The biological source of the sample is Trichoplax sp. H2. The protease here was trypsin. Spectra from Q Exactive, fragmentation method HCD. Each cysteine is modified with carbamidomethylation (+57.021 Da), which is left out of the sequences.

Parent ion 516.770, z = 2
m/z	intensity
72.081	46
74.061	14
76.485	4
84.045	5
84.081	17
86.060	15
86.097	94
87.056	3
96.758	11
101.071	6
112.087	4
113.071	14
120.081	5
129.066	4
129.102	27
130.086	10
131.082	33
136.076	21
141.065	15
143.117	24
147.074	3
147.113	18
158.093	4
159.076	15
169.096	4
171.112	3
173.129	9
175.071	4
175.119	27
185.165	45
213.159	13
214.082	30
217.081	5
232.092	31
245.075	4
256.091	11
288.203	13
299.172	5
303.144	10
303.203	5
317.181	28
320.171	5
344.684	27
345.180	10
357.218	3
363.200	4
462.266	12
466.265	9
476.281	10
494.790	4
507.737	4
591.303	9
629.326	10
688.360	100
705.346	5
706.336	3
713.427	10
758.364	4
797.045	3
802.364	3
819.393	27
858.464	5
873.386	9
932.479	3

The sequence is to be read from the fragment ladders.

Taking the precursor at m/z 516.770 with its charge of 2+, we get a neutral mass of 1031.525 Da.

From the C-terminus, the y series, with water plus one proton (19.018) as its origin:
y1 175.119: +156.101 = R
y 462.266: +287.147 = a gap, perhaps M + R
y 591.303: +129.037 = E
y 688.360: +97.057 = P
y 858.464: +170.104 = a gap, perhaps A + V, or G + L/I
Step from the last y ion to MH+: 174.07 = a mass that would fit S + S

b series, N-terminal end first, starting from the mass of a proton (1.007):
b2 175.071: +174.064 = a mass that would fit S + S
b3 232.092: +57.021 = G
b4 345.180: +113.088 = L/I

These singly charged ions give only part of the sequence: <gap 174.064>GLPE<gap 287.147>R. Leu and Ile weigh the same, so both are written L.

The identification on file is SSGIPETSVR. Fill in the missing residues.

SS accounts for the 174.064 gap (calc. 174.064).
TSV accounts for the 287.147 gap (calc. 287.148).
Whole peptide: calculated 1031.525 Da, measured 1031.525.

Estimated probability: 99%
Fragment assignments:
* 175.119 = y1
* 462.266 = y4
* 591.303 = y5
* 688.360 = y6
* 344.684 = y6^2
* 858.464 = y8
* 175.071 = b2
* 232.092 = b3
* 345.180 = b4
* 158.093 = y1-NH3
* 214.082 = b3-H2O
* 147.074 = a2
* 317.181 = a4
* 143.117 = internal-GI-CO
* 171.112 = internal-GI
* 72.081 = imm. V
* 74.061 = imm. T
* 84.045 = imm. E-H2O
* 86.097 = imm. L/I
* 112.087 = imm. R-NH3
Another precursor seems to contribute: VLNNDLSTR (2+), giving b2 213.159, y3 363.200, y4 476.281, y7 819.393, y8 932.479